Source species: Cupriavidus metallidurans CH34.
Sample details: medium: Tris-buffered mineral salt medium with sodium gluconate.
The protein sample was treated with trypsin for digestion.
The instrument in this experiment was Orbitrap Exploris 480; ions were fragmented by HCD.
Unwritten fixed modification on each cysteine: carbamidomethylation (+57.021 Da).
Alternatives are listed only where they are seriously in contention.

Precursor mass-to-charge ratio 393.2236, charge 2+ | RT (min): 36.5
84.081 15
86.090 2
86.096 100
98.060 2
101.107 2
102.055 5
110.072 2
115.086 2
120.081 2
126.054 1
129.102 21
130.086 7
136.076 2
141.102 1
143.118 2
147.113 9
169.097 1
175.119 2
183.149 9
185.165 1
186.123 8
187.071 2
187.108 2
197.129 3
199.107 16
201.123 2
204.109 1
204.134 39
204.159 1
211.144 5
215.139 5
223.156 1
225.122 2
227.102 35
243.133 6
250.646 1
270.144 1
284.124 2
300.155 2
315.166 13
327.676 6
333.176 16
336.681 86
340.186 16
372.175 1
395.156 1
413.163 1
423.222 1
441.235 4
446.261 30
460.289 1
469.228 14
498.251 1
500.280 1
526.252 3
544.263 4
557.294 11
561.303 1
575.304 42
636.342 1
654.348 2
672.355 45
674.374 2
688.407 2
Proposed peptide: LPELEGK (0.99)
Modified residues: none | Matched intensity: 91% | Backbone bonds with an ion: 6 of 6 | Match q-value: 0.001 | Protein match: Chaperone protein ClpB (clpB, Q1LLY8) | Protein positions: 505-511 | Measured neutral mass: 784.433 Da | Residues the ladder does not order: none
Fragment assignments: 147.113: y1, 204.134: y2, 333.176: y3, 446.261: y4, 575.304: y5, 672.355: y6, 336.681: y6++, 211.144: b2, 340.186: b3, 129.102: y1-H2O, 130.086: y1-NH3, 186.123: y2-H2O, 187.108: y2-NH3, 315.166: y3-H2O, 557.294: y5-H2O, 654.348: y6-H2O, 327.676: y6-H2O++, 183.149: a2, 187.071: internal-EG, 199.107: internal-PE-CO, 215.139: internal-EL-CO, 225.122: internal-EL-H2O, 227.102: internal-PE, 243.133: internal-EL, 300.155: internal-LEG, 372.175: internal-ELE, 469.228: internal-PELE, 526.252: internal-PELEG, 84.081: K-NH3 immonium, 86.096: L/I immonium, 101.107: K immonium, 102.055: E immonium